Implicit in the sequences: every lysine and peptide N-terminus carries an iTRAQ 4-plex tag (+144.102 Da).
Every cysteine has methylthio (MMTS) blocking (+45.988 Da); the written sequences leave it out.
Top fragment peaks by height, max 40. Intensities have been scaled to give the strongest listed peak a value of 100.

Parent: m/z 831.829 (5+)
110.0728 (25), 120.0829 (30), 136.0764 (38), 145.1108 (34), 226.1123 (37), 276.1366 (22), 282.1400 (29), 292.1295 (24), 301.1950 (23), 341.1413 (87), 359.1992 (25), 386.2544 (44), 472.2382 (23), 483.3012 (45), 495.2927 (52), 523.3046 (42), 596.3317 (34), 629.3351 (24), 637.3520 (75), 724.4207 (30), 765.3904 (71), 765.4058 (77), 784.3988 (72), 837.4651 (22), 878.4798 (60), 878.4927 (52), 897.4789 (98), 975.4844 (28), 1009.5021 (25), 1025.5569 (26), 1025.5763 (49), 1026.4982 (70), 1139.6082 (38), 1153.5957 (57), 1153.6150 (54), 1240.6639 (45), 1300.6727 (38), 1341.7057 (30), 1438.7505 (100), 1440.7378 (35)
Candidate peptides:
1) LGAHNQIFQFASVGTAPQDLGYAGEPTTLEIGSHNTIR, 90%
Modifications: only the fixed ones; Calculated monoisotopic mass: 4154.0943 Da; Cleavages seen: 14 of 37; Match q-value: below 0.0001; Protein: Acyl-[acyl-carrier-protein]--UDP-N-acetylglucosamine O-acyltransferase (lpxA, B7JA33); Residues: 53-90; Observed mass: 4154.109 Da; Residues whose order the peaks leave open: L1-A3, A11-E25, L29-E30, G32-R38
Annotated peaks: 784.3988 (y7); 897.4789 (y8); 1139.6082 (y10); 1240.6639 (y11); 1341.7057 (y12); 1438.7505 (y13); 386.2544 (b3); 523.3046 (b4); 637.3520 (b5); 765.4058 (b6); 878.4927 (b7); 1025.5569 (b8); 1153.6150 (b9); 1300.6727 (b10); 1009.5021 (y9-NH3); 1440.7378 (b12-H2O); 292.1295 (internal GYA); 341.1413 (internal PQD); 110.0728 (imm(H)); 120.0829 (imm(F)); 136.0764 (imm(Y))

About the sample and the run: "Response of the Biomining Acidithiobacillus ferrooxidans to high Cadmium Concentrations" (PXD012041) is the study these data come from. Species sampled: Acidithiobacillus ferrooxidans ATCC 53993. Sample details: strain: ATCC 53993; material: cells; itraq mix: control (114), adapted to 100 mM CdSO4 (115), 60 min shock in 75 mM CdSO4 (116). Proteins were proteolysed with trypsin. Instrument | TripleTOF 5600.